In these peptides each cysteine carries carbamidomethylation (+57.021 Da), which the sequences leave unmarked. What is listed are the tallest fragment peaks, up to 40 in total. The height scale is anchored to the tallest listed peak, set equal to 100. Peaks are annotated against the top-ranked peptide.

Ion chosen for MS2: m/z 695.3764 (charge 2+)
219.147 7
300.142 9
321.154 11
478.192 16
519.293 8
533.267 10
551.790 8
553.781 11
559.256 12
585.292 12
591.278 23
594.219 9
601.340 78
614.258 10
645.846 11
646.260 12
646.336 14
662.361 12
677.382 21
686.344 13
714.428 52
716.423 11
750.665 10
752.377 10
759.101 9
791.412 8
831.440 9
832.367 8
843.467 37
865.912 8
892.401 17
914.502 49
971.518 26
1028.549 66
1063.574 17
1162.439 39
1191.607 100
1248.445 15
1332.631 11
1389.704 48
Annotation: 601.340 [y5]; 645.846 [y12^2]; 714.428 [y6]; 843.467 [y7]; 914.502 [y8]; 971.518 [y9]; 1028.549 [y10]; 1191.607 [y11]
Peptide: VVYGGAEIGQQIR (confidence 99%)
Calculated mass: 1388.7412 Da
Matched intensity: 49%
Bond coverage: 8 of 12
From protein: ATP-dependent RNA helicase DDX3X (Ddx3x, Q62167)
Residues: 299-311
Organism: Mus musculus
Neutral mass: 1388.738 Da

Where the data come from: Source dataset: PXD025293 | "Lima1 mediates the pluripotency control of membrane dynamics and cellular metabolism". Sample source (organism): Mus musculus. The study examines the role of Lima1 in mouse embryos and pluripotent stem cells, including its control by the naive pluripotency circuit and its function in membrane blebbing and mitochondrial energetics. This proteomics dataset identifies potential Lima1 interactors by proximity-dependent biotinylation followed by enrichment of biotinylated peptides. Experimental condition: treatment: proximity-dependent biotinylation of Lima1 interactors; extract: anti-biotin antibody enrichment of biotinylated peptides. Proteolysis: trypsin. The measurements were made on timsTOF Pro. The software merged each recognised isotope cluster into one peak at charge 1.